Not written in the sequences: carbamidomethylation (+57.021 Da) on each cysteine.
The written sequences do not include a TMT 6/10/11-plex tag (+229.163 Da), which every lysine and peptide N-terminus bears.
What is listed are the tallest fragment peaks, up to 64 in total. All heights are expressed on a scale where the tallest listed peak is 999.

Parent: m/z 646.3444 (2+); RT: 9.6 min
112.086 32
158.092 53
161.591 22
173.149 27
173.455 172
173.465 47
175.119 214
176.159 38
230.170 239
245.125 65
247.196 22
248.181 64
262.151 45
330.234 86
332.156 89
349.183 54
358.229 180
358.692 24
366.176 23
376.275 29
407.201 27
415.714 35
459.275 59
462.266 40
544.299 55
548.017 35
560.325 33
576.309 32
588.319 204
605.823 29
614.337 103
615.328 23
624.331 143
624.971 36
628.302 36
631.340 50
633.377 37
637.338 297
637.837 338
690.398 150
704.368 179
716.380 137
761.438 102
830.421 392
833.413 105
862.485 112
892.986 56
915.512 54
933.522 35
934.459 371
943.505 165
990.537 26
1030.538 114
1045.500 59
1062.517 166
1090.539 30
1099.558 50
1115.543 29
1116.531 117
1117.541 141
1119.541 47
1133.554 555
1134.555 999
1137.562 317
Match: QTEQNISSR - secure
Molecular formula: C49[13C]4H91N16[15N]O20 | Precursor mass error: +0.9 ppm | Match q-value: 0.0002 | From protein: E3 ubiquitin-protein ligase LRSAM1 (LRSAM1, Q6UWE0) | Position in protein: 330-338 | Species: Homo sapiens | Neutral mass: 1290.674 Da
Matched peaks: imm(R-NH3) (112.086) | y1-NH3+ (158.092) | y1+ (175.119) | tag ion (230.170) | y2-NH3+ (245.125) | y2+ (262.151) | a1+ (330.234) | y3-NH3+ (332.156) | y3+ (349.183) | b1+ (358.229) | b2+ (459.275) | y4+ (462.266) | a3+ (560.325) | y5+ (576.309) | b3+ (588.319) | precursor-H2O++ (637.338) | precursor-NH3++ (637.837) | y6+ (704.368) | b4+ (716.380) | b5+ (830.421) | y7+ (833.413) | a6+ (915.512) | y8+ (934.459) | b6+ (943.505) | b7+ (1030.538) | b8-H2O+ (1099.558)

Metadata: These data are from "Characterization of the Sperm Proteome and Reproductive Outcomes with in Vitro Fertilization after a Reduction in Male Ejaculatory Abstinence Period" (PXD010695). The specimen is from Homo sapiens. Experimental condition: material: sperm from semen; clinical group: normal. The digest was prepared with trypsin. Fragment spectra were generated by HCD and measured on Orbitrap Fusion.